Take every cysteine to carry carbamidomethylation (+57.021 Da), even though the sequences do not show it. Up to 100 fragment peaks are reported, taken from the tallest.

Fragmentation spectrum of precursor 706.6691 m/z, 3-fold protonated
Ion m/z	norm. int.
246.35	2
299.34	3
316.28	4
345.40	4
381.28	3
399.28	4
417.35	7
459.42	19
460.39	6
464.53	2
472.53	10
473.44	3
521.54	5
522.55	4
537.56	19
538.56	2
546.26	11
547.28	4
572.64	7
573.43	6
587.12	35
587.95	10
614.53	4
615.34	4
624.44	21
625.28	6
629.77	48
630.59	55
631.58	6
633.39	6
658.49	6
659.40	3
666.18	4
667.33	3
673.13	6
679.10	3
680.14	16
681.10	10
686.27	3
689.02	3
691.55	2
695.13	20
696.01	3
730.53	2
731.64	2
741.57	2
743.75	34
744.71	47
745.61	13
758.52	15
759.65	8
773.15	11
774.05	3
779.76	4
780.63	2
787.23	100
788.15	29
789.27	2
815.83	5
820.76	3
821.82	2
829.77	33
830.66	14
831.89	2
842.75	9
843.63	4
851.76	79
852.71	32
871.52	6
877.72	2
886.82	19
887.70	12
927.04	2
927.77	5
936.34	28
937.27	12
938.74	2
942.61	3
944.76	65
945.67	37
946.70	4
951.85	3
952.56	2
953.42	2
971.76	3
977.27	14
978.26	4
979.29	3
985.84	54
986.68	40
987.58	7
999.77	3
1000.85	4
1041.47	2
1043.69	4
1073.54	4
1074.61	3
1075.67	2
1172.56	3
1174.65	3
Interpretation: GRGTPSSSD(+14.02)SEPEGELGKEGK
Probability: 0.75
Competing matches: GR(+14.02)GTPSSSDSEPEGELGKEGK (0.10)
Taxon: Mus musculus
Measured neutral mass: 2116.985 Da
Assigned peaks (best match): y11++ or b12++ 587.12, y12++ 630.59, b14++ 680.14, y13++ 695.13, b15++ 744.71, b17++ 829.77

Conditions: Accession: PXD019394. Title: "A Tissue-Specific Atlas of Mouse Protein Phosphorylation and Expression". The biological material was derived from Mus musculus. Experimental condition: run type: fraction series; material: brain; extract: whole proteome, in-gel tryptic digest; fraction: 11. Proteins were digested with trypsin. The instrument was LTQ Orbitrap, and the fragmentation method was CID. Fragment m/z values are accurate only to about 0.5.